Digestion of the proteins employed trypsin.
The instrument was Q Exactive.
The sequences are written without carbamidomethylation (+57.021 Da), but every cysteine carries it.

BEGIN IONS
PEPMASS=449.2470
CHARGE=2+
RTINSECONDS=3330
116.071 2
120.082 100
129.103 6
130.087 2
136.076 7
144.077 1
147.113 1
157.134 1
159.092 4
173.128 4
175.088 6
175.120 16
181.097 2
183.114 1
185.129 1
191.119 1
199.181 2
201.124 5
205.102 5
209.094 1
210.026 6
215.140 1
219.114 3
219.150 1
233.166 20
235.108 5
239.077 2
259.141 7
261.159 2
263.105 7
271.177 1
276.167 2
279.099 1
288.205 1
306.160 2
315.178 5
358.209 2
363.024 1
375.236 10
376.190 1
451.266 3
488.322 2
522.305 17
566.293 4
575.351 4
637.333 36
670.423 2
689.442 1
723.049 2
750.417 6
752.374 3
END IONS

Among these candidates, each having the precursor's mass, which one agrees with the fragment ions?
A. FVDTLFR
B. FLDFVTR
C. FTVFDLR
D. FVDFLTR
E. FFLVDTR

Option B, FLDFVTR.

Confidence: very strong, 99%
Peak assignments:
120.082 → imm. F
637.333 → y_5
233.166 → a_2
522.305 → y_4
175.120 → y_1
375.236 → y_3
259.141 → y_2-NH3
263.105 → DF internal
750.417 → y_6
201.124 → VT internal
235.108 → DF-CO internal
173.128 → VT-CO internal
276.167 → y_2
261.159 → b_2
358.209 → y_3-NH3
183.114 → VT-H2O internal
376.190 → b_3